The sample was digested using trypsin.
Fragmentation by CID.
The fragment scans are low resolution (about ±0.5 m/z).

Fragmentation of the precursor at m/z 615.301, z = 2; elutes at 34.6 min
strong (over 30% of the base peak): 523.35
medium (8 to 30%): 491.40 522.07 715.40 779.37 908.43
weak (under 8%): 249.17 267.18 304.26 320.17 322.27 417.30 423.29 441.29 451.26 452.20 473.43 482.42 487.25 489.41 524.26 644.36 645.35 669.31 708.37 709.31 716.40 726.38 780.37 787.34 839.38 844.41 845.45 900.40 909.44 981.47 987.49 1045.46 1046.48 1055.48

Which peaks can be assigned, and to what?
mz,ion
417.30,y3
779.37,y7
908.43,y8
1045.46,y9
523.35,y9^2+
322.27,b3
451.26,b4
669.31,b6
726.38,b7
1055.48,b10
452.20,b4 13C
780.37,y7 13C
1046.48,y9 13C

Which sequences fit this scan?
1) AIHEAM(+15.99)GSLER, very high

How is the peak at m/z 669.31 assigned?
The identity of the m/z 669.31 peak is b6: the first 6 residues (AIHEAM), charge 1+.

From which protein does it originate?
Chemotaxis protein (AZI87_03020, A0A161PDG3, Bdellovibrio bacteriovorus), residues 432 to 442 (other genes whose proteins hold it: 2).

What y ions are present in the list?
y3, y7, y8 and y9.